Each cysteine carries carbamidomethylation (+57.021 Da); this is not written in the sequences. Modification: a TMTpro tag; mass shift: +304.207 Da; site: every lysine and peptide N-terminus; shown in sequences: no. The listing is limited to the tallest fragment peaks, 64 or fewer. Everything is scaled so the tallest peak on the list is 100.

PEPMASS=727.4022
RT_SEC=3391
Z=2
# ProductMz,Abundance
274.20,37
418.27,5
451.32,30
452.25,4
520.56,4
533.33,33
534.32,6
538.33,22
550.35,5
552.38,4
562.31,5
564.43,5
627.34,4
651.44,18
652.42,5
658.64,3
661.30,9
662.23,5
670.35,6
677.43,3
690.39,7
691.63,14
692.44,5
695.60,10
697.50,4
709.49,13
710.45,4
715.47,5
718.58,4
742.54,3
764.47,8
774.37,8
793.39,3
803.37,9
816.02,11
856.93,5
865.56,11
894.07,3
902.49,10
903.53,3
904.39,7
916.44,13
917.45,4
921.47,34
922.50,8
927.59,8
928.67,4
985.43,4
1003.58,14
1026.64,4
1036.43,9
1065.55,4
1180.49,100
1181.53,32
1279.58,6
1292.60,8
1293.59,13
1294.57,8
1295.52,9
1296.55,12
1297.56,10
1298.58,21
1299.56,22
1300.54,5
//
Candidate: LDQLQYDVR (near certain)
PTMs: only the fixed ones
Theoretical neutral mass: 1452.7897 Da
Precursor mass error: +0.1 ppm
Backbone bonds with an ion: 8 of 8
Source protein: Misshapen-like kinase 1 (MINK1, Q8N4C8)
Protein positions: 982-990
Precursor neutral mass: 1452.790 Da
Order not fixed by the main ion series: none
Ions assigned:
y(2) 274.20
y(4) 552.38
y(6) 793.39
y(7) 921.47
y(8) 1036.43
b(1) 418.27
b(2) 533.33
b(3) 661.30
b(4) 774.37
b(5) 902.49
b(6) 1065.55
b(7) 1180.49
b(8) 1279.58
y(7)-NH3 904.39
y(7) 13C 922.50
b(7) 13C 1181.53

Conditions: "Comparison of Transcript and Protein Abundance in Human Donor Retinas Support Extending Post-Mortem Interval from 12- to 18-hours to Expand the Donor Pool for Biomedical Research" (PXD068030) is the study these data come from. The sample material stems from Homo sapiens. Enzymatic digestion was performed using trypsin. Recorded with CID fragmentation (instrument: Orbitrap Eclipse). Low-resolution MS/MS; allow 0.5 m/z on fragment masses.